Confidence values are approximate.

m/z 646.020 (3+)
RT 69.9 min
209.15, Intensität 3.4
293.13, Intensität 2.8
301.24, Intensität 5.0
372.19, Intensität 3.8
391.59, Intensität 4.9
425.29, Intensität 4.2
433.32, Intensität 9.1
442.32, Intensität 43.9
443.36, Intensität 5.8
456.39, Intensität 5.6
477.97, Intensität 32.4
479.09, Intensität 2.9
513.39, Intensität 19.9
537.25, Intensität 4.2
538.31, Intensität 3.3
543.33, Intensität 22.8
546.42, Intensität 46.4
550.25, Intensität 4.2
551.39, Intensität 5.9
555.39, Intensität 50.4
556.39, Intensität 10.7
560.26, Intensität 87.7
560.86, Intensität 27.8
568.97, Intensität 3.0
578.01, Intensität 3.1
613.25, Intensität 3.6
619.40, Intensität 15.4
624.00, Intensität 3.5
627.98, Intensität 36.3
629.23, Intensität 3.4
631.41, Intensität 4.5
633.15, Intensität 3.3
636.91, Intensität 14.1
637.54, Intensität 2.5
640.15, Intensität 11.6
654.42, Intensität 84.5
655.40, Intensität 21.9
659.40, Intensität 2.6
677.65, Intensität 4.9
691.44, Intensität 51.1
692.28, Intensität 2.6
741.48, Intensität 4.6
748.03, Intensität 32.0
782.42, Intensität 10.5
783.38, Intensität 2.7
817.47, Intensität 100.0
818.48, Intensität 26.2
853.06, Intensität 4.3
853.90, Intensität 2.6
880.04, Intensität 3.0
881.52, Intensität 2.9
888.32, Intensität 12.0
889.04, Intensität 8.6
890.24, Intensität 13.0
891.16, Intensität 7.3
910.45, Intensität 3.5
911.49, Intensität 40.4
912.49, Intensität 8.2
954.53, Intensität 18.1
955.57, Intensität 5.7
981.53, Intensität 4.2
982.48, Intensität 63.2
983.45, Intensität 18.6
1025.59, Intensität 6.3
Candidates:
  (+304.21)-QWYEAHYVLPLGR, 99%
Modifications: a TMTpro tag on the N-terminus; Elemental formula: C86[13C]7H135N21[15N]2O22; Matched intensity: 74%; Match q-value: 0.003; From protein: Small ribosomal subunit protein eS8 (RpS8, Q8MLY8); Protein's organism: Drosophila melanogaster; Precursor neutral mass: 1935.038 Da; Order not fixed by the main ion series: P10-L11
Identified fragments: y4 = 442.32, y5 = 555.39, y6 = 654.42, y7 = 817.47, y8 = 954.53, y8++ = 477.97, y9 = 1025.59, y9++ = 513.39, y10++ = 578.01, y11++ = 659.40, b1 = 433.32, b2 = 619.40, b3 = 782.42, b4 = 911.49, b5 = 982.48, b6++ = 560.26, b8++ = 691.44, b9++ = 748.03, b11++ = 853.06, b12++ = 881.52, y4-NH3 = 425.29, parent-H2O+++ = 640.15, y4 iso1 = 443.36, y5 iso1 = 556.39, y6 iso1 = 655.40, b3 iso1 = 783.38, y7 iso1 = 818.48, b4 iso1 = 912.49, y8 iso1 = 955.57, b5 iso1 = 983.45

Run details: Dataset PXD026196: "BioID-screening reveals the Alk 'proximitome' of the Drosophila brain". Source species: Drosophila melanogaster. Experimental condition: material: larval brain; extract: streptavidin pull-down of biotinylated proteins. The protein sample was treated with trypsin for digestion. Spectra were acquired by CID fragmentation; the instrument was Orbitrap Fusion Lumos. Fragments were measured at unit resolution, so match them within 0.5 m/z.